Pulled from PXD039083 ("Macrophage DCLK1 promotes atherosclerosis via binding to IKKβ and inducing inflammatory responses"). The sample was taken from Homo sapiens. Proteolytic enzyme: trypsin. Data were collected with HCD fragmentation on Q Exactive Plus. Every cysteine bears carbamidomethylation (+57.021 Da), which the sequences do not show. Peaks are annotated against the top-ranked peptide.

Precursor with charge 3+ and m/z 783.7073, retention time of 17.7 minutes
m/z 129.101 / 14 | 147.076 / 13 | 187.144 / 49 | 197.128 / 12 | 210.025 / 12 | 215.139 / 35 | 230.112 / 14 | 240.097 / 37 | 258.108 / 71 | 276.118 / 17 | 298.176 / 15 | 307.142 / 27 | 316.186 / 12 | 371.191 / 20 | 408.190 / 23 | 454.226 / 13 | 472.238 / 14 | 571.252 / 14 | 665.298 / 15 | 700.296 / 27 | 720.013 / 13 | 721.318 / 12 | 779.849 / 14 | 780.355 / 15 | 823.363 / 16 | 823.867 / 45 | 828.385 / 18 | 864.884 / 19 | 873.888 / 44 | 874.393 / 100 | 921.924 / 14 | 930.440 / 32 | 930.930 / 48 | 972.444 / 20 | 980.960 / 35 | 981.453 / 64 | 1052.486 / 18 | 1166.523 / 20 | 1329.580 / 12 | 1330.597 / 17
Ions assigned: [(307.142, "y2+ +CK"), (408.190, "y3+ +T"), (571.252, "y4+ +Y"), (700.296, "y5+ +E"), (828.385, "y6+ +K"), (1052.486, "y8+ +SH"), (1166.523, "y9+ +N"), (1329.580, "y10+ +Y"), (665.298, "y10++"), (779.849, "y12++ +TQ"), (823.363, "y13++ +S"), (873.888, "y14++ +T"), (930.440, "y15++ +L"), (980.960, "y16++ +T"), (276.118, "b3+ +SST"), (129.101, "y1-H2O+"), (864.884, "y14-H2O++"), (921.924, "y15-NH3++"), (972.444, "y16-NH3++"), (258.108, "b3-H2O+"), (371.191, "b4-H2O+"), (472.238, "b5-H2O+"), (147.076, "a2+"), (187.144, "internal TL-CO"), (197.128, "internal TL-H2O"), (215.139, "internal TL"), (230.112, "internal TQ"), (298.176, "internal TLT-H2O"), (316.186, "internal TLT"), (780.355, "y12++ isotope"), (981.453, "y16++ isotope")]
Interpretation: SSTLTLTSTQYNSHKEYTCK (high, 99%)
Modifications: only the fixed ones
Precursor error: +2.0 ppm
Termini: one end was not made by the enzyme